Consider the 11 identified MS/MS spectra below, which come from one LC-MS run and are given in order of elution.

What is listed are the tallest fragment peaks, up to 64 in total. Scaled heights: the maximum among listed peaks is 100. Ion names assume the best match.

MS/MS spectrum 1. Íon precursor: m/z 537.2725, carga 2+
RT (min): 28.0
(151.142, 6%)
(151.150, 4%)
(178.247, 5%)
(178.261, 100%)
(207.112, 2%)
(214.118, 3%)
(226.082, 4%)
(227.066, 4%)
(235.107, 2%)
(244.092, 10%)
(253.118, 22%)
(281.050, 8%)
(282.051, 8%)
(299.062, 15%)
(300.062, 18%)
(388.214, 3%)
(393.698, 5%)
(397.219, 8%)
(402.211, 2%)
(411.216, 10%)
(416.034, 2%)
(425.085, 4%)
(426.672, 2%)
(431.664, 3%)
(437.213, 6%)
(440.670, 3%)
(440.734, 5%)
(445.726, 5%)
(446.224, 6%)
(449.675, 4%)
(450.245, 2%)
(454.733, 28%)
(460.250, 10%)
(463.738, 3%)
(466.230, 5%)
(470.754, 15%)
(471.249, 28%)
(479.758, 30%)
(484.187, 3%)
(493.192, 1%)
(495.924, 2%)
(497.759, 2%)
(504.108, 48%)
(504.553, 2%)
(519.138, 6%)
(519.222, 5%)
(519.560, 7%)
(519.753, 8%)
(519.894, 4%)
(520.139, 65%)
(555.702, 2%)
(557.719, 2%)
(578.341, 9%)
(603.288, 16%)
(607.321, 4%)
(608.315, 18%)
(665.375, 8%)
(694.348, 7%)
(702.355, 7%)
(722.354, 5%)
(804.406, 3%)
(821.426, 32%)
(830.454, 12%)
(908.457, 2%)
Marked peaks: 226.082: b2-H2O, 227.066: b2-NH3, 235.107: y2-H2O, 244.092: b2, 253.118: y2, 402.211: b7-H2O++, 411.216: b7++, 445.726: b8-H2O++, 446.224: b8-NH3++, 450.245: internal VHNV, 454.733: b8++, 466.230: y4, 470.754: y8-H2O++, 479.758: y8++, 603.288: y5, 608.315: b5, 702.355: y6, 722.354: b6, 804.406: b7-NH3, 821.426: b7, 830.454: y7, 908.457: b8
Call: DQKVHNVSF, probability 99%

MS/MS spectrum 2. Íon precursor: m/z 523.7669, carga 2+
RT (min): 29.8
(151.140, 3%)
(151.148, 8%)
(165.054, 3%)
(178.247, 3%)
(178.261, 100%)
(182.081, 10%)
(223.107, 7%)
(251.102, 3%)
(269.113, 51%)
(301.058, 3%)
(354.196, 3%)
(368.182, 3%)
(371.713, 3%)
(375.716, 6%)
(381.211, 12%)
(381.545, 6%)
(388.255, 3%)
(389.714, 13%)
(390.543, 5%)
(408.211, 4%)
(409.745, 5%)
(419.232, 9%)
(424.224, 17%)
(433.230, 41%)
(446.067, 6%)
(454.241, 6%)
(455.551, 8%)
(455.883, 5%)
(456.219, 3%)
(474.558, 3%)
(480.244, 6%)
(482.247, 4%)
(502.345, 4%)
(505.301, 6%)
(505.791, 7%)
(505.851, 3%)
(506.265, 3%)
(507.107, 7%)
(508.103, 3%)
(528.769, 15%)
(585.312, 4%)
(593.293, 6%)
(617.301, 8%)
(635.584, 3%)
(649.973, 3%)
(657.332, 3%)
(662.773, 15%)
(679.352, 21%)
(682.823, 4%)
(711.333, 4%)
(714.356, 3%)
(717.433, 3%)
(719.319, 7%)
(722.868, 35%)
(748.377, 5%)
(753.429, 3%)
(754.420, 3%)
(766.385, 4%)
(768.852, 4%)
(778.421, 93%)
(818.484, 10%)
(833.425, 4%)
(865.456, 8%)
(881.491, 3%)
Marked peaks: 182.081: y1, 251.102: y2-H2O, 269.113: y2, 368.182: y3, 389.714: b8++, 424.224: b9-H2O++, 433.230: b9++, 454.241: b4, 593.293: y6, 679.352: b7, 778.421: b8, 865.456: b9
Call: APREPGAVSY, probability 90%

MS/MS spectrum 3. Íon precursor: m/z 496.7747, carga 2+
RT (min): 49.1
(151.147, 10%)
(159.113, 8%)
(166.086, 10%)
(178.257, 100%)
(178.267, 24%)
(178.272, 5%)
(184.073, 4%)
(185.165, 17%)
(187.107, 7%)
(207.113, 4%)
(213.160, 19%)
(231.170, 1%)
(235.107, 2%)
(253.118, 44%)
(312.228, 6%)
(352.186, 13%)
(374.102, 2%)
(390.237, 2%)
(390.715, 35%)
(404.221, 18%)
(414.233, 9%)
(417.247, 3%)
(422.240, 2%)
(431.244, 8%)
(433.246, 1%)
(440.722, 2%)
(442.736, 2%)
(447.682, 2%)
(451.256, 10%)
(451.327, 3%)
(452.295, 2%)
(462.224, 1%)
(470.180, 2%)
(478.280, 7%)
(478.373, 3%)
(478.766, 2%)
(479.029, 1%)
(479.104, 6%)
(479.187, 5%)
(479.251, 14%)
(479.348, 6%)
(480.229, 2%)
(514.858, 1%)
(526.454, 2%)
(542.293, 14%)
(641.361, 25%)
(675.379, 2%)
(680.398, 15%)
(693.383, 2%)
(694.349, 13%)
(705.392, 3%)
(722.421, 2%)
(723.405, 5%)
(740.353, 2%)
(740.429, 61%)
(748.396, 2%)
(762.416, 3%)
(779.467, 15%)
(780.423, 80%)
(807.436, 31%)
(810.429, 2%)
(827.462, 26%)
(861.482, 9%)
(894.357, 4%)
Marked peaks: 166.086: y1, 235.107: y2-H2O, 253.118: y2, 352.186: y3, 414.233: b8++, 433.246: y4-H2O, 451.256: y4, 542.293: b5, 641.361: b6, 693.383: y6, 722.421: b7-H2O, 723.405: b7-NH3, 740.429: b7, 810.429: b8-NH3, 827.462: b8
Call: NGKLEVVSF, probability 99%

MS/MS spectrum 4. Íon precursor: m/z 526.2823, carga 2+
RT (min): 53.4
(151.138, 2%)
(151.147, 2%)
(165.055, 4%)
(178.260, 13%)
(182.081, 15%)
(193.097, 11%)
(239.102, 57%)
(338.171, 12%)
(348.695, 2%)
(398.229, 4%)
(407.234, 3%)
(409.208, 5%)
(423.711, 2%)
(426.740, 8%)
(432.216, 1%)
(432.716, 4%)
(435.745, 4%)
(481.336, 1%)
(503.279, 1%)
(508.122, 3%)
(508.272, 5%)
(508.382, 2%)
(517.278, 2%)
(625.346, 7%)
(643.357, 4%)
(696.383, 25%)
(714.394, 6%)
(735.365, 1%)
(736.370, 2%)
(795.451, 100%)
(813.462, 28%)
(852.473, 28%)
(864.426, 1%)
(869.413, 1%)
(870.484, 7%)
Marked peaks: 182.081: y1, 239.102: y2, 338.171: y3, 348.695: b6-H2O++, 398.229: b7-H2O++, 407.234: b7++, 409.208: y4, 426.740: b8-H2O++, 435.745: b8++, 517.278: prec-H2O++, 625.346: b5-H2O, 643.357: b5, 696.383: b6-H2O, 714.394: b6, 795.451: b7-H2O, 813.462: b7, 852.473: b8-H2O, 870.484: b8
Call: EPRFIAVGY, probability 99%

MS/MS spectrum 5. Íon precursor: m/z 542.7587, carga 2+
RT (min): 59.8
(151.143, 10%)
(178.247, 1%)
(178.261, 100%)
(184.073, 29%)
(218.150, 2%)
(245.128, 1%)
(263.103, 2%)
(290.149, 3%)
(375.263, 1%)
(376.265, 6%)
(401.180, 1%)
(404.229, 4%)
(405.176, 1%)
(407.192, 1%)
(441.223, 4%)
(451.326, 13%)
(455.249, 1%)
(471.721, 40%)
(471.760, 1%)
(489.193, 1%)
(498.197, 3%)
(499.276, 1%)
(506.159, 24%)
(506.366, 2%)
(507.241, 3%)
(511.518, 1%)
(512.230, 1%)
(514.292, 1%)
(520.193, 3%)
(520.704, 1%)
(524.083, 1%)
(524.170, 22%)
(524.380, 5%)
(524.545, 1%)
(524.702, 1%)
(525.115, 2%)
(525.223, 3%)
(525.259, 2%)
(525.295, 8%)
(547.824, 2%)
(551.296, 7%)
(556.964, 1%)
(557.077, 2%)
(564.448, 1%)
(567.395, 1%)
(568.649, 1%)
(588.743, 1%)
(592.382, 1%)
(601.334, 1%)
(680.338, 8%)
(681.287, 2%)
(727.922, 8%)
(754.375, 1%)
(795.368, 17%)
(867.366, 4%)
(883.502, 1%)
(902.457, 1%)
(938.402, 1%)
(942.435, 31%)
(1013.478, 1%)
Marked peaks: 218.150: y2, 290.149: b3, 404.229: y3, 405.176: b4, 471.721: y7++, 507.241: y8++, 551.296: y4, 680.338: y5, 681.287: b6, 795.368: y6, 867.366: b7, 938.402: b8, 942.435: y7, 1013.478: y8
Call: AAFDEFWAK, probability 99%

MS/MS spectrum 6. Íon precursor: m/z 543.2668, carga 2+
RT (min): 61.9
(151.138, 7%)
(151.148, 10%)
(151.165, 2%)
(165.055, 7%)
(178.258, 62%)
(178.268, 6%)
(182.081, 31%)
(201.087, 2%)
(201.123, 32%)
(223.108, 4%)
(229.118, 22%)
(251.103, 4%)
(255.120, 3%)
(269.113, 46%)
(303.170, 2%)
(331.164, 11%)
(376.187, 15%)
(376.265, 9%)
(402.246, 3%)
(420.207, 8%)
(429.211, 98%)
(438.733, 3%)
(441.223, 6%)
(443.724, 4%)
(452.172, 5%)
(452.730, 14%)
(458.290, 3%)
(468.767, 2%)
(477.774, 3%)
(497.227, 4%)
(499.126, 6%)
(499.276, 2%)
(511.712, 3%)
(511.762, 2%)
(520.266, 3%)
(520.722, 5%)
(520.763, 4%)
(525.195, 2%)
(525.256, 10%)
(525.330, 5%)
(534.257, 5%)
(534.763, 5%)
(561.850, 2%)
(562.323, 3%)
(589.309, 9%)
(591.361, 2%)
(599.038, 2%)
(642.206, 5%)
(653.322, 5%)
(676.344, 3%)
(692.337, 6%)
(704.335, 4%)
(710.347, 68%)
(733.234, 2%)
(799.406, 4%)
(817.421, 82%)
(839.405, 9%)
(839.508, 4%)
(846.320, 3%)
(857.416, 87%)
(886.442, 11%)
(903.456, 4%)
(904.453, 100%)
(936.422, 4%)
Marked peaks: 182.081: y1, 201.123: a2, 229.118: b2, 251.103: y2-H2O, 269.113: y2, 376.187: b3, 420.207: y7-H2O++, 429.211: y7++, 443.724: b8-H2O++, 452.730: b8++, 497.227: y4, 534.257: prec-H2O++, 534.763: prec-H2O++ isotope, 589.309: b5, 653.322: y5, 676.344: a6, 692.337: y6-H2O, 704.335: b6, 710.347: y6, 799.406: b7-H2O, 817.421: b7, 839.405: y7-H2O, 857.416: y7, 886.442: b8-H2O, 904.453: b8
Call: DLFGRDLSY, probability 99%

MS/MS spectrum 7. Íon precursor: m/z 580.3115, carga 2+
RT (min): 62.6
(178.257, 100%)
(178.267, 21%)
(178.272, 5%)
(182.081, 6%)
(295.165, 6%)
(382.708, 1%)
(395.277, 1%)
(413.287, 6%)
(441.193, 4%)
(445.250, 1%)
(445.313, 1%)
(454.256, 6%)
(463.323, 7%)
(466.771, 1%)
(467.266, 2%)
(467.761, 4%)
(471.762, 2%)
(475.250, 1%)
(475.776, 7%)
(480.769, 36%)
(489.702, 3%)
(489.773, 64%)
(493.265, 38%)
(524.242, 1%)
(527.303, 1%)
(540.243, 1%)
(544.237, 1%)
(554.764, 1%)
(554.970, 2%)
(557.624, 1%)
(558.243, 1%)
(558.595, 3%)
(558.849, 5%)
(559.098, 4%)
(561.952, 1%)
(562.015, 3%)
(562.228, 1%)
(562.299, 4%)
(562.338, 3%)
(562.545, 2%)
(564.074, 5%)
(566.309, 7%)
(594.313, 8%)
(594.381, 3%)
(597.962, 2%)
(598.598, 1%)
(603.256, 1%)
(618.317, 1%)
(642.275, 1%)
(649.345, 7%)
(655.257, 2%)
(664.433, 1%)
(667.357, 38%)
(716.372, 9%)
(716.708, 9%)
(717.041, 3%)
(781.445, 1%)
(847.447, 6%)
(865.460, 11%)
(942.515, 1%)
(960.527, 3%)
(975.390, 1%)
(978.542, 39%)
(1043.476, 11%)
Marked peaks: 182.081: y1, 295.165: y2, 382.708: b7++, 475.250: y4-H2O, 480.769: b9-H2O++, 489.773: b9++, 493.265: y4, 566.309: b5, 594.313: y5, 649.345: b6-H2O, 667.357: b6, 847.447: b8-H2O, 865.460: b8, 960.527: b9-H2O, 978.542: b9
Call: APFHLTPTLY, probability 99%

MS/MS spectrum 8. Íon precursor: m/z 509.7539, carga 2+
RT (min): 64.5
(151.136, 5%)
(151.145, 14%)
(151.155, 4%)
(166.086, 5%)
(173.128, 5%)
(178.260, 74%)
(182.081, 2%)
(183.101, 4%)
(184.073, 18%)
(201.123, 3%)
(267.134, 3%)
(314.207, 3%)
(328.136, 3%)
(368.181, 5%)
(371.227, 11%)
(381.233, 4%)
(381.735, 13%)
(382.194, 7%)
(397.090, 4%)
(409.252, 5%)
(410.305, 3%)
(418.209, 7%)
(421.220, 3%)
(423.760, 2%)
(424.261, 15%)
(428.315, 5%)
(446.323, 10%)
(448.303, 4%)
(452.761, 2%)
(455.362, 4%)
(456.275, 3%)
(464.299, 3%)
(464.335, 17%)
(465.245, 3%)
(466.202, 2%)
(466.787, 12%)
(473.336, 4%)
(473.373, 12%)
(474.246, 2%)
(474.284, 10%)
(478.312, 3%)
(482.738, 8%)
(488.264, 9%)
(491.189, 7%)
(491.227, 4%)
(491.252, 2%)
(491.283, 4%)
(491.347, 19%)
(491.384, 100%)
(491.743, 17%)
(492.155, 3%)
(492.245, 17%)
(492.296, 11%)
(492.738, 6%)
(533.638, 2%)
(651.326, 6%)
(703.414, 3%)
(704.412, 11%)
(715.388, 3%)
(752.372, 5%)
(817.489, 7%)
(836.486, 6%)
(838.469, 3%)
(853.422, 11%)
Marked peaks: 166.086: y1, 267.134: y2, 368.181: y3, 465.245: b5, 651.326: b6, 752.372: b7, 853.422: b8
Call: QPAPAWTTF, probability 90%

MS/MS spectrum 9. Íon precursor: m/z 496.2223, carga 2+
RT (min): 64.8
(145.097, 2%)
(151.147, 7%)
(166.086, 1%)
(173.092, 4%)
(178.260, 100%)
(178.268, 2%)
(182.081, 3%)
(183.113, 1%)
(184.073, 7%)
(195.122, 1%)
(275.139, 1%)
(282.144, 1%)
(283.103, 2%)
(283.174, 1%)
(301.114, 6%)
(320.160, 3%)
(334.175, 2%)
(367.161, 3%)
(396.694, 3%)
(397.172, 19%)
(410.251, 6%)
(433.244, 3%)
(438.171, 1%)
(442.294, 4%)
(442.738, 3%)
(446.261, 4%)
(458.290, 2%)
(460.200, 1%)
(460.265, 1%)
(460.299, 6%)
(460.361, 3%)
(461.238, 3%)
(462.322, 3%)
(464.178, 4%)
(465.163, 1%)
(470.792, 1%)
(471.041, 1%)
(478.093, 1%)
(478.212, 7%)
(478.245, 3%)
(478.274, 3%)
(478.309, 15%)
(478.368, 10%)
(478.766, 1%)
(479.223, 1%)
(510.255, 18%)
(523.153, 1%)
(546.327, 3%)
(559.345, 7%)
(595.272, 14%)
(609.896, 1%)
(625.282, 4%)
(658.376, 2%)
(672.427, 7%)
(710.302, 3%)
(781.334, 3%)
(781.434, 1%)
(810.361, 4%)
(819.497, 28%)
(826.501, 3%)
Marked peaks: 182.081: y1, 183.113: a2, 282.144: b3, 301.114: internal DGQ, 367.161: y3, 397.172: b4, 464.178: y4-H2O, 465.163: y4-NH3, 510.255: b5, 595.272: y5, 625.282: b6, 710.302: y6, 781.334: y7, 810.361: b8
Call: (pyro)-QVADIDGQY, probability 99%
Looks chimeric with: TAFLLDALK [z=2] - 173.092: b2, 320.160: b3, 433.244: b4, 446.261: y4, 546.327: b5, 559.345: y5, 672.427: y6, 819.497: y7

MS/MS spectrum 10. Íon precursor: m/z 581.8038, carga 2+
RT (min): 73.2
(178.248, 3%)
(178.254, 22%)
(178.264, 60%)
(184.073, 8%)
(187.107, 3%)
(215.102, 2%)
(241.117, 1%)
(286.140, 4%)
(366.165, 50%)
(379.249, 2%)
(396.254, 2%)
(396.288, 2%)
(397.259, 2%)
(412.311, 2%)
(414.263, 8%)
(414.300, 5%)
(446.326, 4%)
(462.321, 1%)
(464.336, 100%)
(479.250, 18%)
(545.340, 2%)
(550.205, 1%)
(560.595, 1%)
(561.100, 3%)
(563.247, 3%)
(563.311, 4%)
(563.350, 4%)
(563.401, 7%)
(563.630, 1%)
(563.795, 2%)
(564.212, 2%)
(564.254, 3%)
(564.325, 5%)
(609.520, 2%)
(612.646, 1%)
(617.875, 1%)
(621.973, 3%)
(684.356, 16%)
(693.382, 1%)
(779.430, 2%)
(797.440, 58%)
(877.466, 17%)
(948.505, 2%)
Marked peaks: 187.107: a2, 215.102: b2, 286.140: b3, 366.165: y3, 479.250: y4, 684.356: b7, 693.382: y6, 779.430: b8-H2O, 797.440: b8, 877.466: y8, 948.505: y9
Call: DVAPSTLLPSY, probability 99%

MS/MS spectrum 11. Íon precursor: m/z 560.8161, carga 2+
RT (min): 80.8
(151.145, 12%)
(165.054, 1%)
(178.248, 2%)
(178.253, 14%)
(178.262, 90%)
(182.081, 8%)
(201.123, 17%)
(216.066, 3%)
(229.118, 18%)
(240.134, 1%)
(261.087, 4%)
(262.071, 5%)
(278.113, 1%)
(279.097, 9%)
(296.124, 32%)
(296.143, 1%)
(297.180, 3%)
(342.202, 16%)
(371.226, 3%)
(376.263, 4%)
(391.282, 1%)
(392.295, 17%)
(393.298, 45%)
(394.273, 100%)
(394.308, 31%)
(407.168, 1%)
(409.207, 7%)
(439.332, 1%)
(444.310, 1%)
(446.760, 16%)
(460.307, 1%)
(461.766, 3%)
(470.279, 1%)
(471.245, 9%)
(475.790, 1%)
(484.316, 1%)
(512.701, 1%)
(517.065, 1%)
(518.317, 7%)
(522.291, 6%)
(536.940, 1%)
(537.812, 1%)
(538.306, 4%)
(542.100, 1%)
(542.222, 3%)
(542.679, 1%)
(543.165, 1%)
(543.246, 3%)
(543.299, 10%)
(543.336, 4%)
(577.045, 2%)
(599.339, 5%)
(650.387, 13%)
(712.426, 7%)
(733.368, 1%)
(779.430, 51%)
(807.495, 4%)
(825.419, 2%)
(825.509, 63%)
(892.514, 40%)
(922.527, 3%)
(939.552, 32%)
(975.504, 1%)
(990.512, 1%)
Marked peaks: 182.081: y1, 201.123: a2, 229.118: b2, 278.113: y2-H2O, 279.097: y2-NH3, 296.124: y2, 342.202: b3, 371.226: internal IEK, 409.207: y3, 446.760: y7++, 461.766: b8-NH3++, 470.279: b8++, 471.245: b4, 484.316: internal LIEK, 522.291: y4, 599.339: b5, 650.387: y5, 712.426: b6, 779.430: y6, 807.495: b7-H2O, 825.509: b7, 892.514: y7, 922.527: b8-NH3, 939.552: b8
Call: DLIEKLLNY, probability 99%

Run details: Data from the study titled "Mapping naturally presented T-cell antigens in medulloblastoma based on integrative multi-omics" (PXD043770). This sample is of Homo sapiens origin. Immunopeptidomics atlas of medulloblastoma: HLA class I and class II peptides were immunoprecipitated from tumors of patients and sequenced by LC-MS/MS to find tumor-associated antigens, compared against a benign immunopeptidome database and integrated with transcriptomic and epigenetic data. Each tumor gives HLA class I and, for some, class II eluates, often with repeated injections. Experimental condition: material: brain tumor tissue; clinical group: medulloblastoma; extract: HLA class I immunoprecipitation (W6/32). Prep note: protease digestion skipped. Precursors were fragmented using CID; instrument: Orbitrap Fusion Lumos.